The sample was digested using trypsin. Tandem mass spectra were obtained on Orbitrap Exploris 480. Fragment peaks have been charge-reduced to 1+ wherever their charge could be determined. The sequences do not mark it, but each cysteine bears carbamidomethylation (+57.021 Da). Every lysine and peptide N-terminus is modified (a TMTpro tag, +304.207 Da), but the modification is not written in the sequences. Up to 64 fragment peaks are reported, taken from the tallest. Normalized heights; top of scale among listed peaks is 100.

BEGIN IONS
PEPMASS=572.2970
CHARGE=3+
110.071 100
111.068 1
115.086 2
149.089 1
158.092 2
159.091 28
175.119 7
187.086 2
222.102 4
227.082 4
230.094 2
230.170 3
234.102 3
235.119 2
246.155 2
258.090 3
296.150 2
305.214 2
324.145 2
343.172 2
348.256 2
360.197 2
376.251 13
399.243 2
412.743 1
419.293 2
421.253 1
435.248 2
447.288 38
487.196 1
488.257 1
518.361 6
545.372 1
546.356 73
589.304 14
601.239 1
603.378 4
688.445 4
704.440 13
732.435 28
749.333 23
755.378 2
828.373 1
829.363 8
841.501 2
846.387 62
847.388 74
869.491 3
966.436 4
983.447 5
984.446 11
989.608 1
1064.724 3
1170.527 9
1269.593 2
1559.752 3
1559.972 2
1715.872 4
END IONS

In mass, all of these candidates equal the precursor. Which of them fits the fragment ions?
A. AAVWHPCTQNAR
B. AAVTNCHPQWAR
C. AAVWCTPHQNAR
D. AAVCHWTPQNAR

Answer: A
b and y ion matches: 14 for A, 5 for B, 9 for C and 7 for D.

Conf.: 0.99
Peak labels:
mz,ion
110.071,H immonium
158.092,y1-NH3
159.091,W immonium
175.119,y1
230.094,int. PC-CO
235.119,int. HP
246.155,y2
258.090,int. PC
296.150,int. WH-CO
305.214,cleaved tag
324.145,int. WH
343.172,y3-NH3
348.256,a1
360.197,y3
376.251,b1
419.293,a2
435.248,b5^2+
447.288,b2
487.196,int. PCTQ
488.257,y4
518.361,a3
546.356,b3
589.304,y5
601.239,int. PCTQN
704.440,a4
732.435,b4
749.333,y6
828.373,y7-H2O
829.363,y7-NH3
841.501,a5
846.387,y7
869.491,b5
983.447,y8